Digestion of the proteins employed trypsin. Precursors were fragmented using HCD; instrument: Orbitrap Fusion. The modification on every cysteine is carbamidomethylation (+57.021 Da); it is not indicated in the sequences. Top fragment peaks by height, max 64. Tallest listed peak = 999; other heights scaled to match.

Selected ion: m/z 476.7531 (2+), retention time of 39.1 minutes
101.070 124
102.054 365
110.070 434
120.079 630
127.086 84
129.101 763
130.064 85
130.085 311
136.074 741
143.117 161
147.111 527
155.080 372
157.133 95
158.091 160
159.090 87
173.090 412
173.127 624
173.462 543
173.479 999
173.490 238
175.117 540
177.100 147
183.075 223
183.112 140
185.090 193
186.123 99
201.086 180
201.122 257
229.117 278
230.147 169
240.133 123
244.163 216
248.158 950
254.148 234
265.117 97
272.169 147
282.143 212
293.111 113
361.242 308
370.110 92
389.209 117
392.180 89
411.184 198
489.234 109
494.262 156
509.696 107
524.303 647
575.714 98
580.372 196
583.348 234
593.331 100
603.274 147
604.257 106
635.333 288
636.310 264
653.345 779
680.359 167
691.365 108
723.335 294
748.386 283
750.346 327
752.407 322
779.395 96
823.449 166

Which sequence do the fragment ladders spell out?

Neutral mass 951.492 Da (precursor m/z 476.7531, 2+).

y series, C-terminal residue first, counted from water plus a proton (19.018):
y1 147.111: +128.093 = K
y2 248.158: +101.047 = T
y3 361.242: +113.084 = L/I
y4 524.303: +163.061 = Y
y5 653.345: +129.042 = E
y6 752.407: +99.062 = V
y7 823.449: +71.042 = A
Step from the last y ion to MH+: 129.05 = E

The matched peptide is EAVEYITK, calculated mass 951.491 Da. The ladders do not distinguish L from I.

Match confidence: 99%
Peak labels: 102.054 (a1) | 129.101 (y1-H2O) | 130.085 (y1-NH3) | 136.074 (imm. Y) | 147.111 (y1) | 173.090 (a2) | 183.075 (b2-H2O) | 201.086 (b2) | 230.147 (y2-H2O) | 248.158 (y2) | 282.143 (b3-H2O) | 361.242 (y3) | 392.180 (internal VEY) | 411.184 (b4-H2O) | 524.303 (y4) | 635.333 (y5-H2O) | 653.345 (y5) | 752.407 (y6) | 823.449 (y7)